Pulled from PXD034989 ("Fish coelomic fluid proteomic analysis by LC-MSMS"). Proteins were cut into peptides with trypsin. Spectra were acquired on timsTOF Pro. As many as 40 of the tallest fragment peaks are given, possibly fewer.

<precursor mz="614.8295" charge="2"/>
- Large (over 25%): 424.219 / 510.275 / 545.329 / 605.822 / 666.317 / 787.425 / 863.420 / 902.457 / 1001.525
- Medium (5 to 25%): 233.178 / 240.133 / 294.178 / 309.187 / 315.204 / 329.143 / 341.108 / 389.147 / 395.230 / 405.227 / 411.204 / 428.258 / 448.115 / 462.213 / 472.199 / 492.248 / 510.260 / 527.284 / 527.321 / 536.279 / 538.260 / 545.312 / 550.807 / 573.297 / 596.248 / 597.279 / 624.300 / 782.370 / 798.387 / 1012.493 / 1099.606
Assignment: QVVDNQPTISK (high, 99%)
Mass error: -1.2 ppm | Explained intensity: 51% | Order taken from the database: Q1-V2, N5-Q6, P7-K11
Labelled peaks: 545.329 = y5, 787.425 = y7, 902.457 = y8, 1001.525 = y9, 527.321 = y5-H2O, 424.219 = b4-H2O, 538.260 = b5-H2O, 666.317 = b6-H2O, 605.822 = precursor-H2O²⁺, 329.143 = VDN internal